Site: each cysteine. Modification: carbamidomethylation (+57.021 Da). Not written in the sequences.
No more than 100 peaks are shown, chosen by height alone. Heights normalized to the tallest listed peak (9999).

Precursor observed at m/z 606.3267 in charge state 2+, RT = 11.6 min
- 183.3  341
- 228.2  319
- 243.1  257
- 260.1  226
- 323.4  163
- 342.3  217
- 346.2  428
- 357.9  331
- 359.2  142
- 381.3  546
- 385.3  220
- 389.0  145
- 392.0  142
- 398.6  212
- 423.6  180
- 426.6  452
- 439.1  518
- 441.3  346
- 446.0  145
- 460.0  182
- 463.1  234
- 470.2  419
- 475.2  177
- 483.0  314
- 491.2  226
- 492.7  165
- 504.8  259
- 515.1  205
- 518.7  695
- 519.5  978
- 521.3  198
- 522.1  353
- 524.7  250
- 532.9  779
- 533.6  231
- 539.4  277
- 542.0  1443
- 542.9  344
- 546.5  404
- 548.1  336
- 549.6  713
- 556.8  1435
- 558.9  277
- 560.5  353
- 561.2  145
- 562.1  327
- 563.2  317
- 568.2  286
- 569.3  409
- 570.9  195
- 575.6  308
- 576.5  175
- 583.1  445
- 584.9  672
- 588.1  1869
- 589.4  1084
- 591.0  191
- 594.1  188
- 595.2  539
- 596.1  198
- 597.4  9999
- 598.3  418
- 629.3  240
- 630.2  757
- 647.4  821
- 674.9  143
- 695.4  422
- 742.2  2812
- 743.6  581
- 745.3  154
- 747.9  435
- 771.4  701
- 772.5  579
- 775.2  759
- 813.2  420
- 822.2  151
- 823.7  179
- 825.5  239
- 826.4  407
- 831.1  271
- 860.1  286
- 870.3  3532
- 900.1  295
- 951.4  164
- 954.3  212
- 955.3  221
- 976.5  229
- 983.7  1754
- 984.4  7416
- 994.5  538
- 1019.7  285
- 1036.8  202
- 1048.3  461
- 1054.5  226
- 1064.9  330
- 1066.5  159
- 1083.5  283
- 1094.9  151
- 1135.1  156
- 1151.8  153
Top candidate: VKNGAPTYYAK
Estimated confidence: 99%
Precursor error: +3.5 ppm
Protein's organism: Trichococcus patagoniensis
Observed mass: 1210.639 Da
Order not shown by the fragments: G4-A5, P6-Y9, A10-K11
Marked peaks:
597.4 p-H2O++
984.4 y9
870.3 y8
742.2 y6
556.8 y10++
994.5 b9
470.2 b5
228.2 b2
976.5 b9-H2O
342.3 b3

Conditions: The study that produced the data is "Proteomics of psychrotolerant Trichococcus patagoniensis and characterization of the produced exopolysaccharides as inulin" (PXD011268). Organism: Trichococcus patagoniensis. Recorded for this sample: strain: DSM 18806T; material: cells; treatment: growth at 0 °C; extract: French press lysate, in-gel tryptic digest; fraction: gel slice c. Proteolysis was carried out with trypsin. How were the spectra acquired? On LTQ Orbitrap, using CID. The fragment scans are low resolution (about ±0.5 m/z).